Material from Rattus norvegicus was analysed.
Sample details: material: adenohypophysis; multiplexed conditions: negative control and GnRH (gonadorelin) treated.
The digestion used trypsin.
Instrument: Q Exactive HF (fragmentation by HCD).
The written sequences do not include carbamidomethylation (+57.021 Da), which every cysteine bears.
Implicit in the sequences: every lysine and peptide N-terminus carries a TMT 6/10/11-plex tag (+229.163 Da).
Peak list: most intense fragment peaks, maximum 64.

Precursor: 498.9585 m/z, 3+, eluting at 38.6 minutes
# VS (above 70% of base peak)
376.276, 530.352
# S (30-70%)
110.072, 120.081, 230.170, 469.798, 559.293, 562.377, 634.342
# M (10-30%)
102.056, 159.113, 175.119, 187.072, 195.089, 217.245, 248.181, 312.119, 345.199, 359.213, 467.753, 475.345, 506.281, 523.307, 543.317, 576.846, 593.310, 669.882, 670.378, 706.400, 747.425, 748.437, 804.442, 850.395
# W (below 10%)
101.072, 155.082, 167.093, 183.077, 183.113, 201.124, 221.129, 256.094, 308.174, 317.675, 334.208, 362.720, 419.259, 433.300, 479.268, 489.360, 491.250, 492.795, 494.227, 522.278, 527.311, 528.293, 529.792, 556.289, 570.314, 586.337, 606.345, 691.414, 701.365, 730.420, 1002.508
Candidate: EFQLGESVK
Match probability: 99%
Formula: C62[13C]8H113N13[15N]2O20
Calculated mass: 1493.8495 Da
Backbone bonds with an ion: 8 of 8
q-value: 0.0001
Precursor neutral mass: 1493.854 Da
Residues the ladder does not order: none
What each peak is: 101.07 immonium Q, 102.06 immonium E, 120.08 immonium F, 230.17 intact tag, 359.21 b1+, 376.28 y1+, 475.35 y2+, 506.28 b2+, 562.38 y3+, 606.35 a3+, 634.34 b3+, 691.41 y4+, 747.43 b4+, 748.44 y5+, 804.44 b5+, 1002.51 b7-H2O+